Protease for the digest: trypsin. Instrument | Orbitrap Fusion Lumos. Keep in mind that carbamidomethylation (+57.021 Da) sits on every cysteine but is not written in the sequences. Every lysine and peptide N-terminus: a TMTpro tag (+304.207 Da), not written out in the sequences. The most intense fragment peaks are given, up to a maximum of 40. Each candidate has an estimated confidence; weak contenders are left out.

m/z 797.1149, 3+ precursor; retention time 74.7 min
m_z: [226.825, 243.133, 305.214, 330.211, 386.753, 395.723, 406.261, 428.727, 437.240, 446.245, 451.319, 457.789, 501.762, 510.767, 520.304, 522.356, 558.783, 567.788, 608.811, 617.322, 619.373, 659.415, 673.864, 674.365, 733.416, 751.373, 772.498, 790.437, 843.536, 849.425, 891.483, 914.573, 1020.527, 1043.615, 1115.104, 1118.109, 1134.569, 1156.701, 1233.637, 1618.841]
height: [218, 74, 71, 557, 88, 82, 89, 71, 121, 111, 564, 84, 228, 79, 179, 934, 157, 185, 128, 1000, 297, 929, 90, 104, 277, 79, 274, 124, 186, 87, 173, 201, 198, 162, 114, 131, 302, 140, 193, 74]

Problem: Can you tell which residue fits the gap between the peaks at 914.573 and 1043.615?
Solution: The peaks are 129.042 apart, matching glutamate (E) with residue mass 129.043.

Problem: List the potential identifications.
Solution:
#1 TNVNGTENVLEAAIHAK, secure

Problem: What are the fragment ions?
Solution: 522.36 (y2), 659.42 (y3), 451.32 (y1), 330.21 (y3++), 1134.57 (b8), 619.37 (b3), 733.42 (b4), 772.50 (y4), 914.57 (y6), 1020.53 (b7), 1233.64 (b9), 843.54 (y5), 520.30 (b2), 891.48 (b6), 1043.62 (y7), 1156.70 (y8), 790.44 (b5), 406.26 (b1), 386.75 (y4++), 457.79 (y6++), 243.13 (int LE), 305.21 (tag ion)